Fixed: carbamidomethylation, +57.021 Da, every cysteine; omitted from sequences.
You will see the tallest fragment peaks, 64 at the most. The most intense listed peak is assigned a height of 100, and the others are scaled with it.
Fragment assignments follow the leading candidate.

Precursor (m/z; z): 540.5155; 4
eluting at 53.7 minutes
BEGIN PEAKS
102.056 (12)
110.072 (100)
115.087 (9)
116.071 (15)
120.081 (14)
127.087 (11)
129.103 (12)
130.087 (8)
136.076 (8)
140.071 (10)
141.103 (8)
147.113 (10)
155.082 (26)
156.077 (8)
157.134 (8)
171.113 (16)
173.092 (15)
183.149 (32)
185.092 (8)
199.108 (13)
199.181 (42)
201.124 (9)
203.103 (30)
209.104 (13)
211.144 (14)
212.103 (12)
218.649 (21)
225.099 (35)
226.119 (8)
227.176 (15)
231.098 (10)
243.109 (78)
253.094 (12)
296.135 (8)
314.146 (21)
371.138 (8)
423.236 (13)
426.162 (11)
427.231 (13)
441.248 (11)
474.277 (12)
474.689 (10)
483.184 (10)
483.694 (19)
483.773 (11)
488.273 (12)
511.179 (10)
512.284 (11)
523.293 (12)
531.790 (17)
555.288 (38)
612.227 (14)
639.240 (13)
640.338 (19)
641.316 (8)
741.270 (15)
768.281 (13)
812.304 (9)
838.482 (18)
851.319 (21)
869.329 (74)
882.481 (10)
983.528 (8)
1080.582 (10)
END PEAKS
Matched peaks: y_2 = 243.109, y_3 = 314.146, y_4 = 427.231, y_6 = 640.338, y_7 = 882.481, y_8 = 983.528, y_9 = 1080.582, b_2 = 231.098, b_4 = 483.184, b_5 = 612.227, b_6 = 741.270, b_6++ = 371.138, b_7 = 812.304, b_8 = 869.329, b_9++ = 483.694, y_2-H2O = 225.099, y_3-H2O = 296.135, y_9-H2O++ = 531.790, b_8-H2O = 851.319, b_8-H2O++ = 426.162, b_9-H2O++ = 474.689, a_2 = 203.103, int. GP-CO = 127.087, int. GP = 155.082, int. PT-CO = 171.113, int. PL-CO = 183.149, int. PT = 199.108, int. AH = 209.104, int. PL = 211.144, int. AGP = 226.119, int. DH = 253.094, int. PTK(gg)-H2O = 423.236, int. PTK(gg) = 441.248, int. EDHE = 511.179, imm. E = 102.056, imm. H = 110.072
Best match: TEDHEEAGPLPTK(gg)VNLAHS, confident, 99%
PTMs: a diglycine remnant of ubiquitin on K13; Calculated mass: 2158.0291 Da; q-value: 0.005; Organism: Homo sapiens; Neutral mass: 2158.033 Da; Specificity: one end was not made by the enzyme

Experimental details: Taxonomy: Homo sapiens. Lysis in SDC buffer, reduction/alkylation, trypsin/LysC digestion; basic reversed-phase fractionation into 96 fractions concatenated into pools; K-ε-GG antibody diGly enrichment; nanoLC (50 cm C18) on Q Exactive HF-X, DDA Top12 HCD for library. Sample conditions: strain: U2OS; material: cells; treatment: MG132 (proteasome inhibitor); dose: 10 µM; time: 4 h; medium: DMEM with 10% fetal bovine serum; extract: diGly (K-ε-GG) antibody enrichment; fraction: pool P1. The protein sample was treated with trypsin for digestion. Peptide fragmentation: HCD.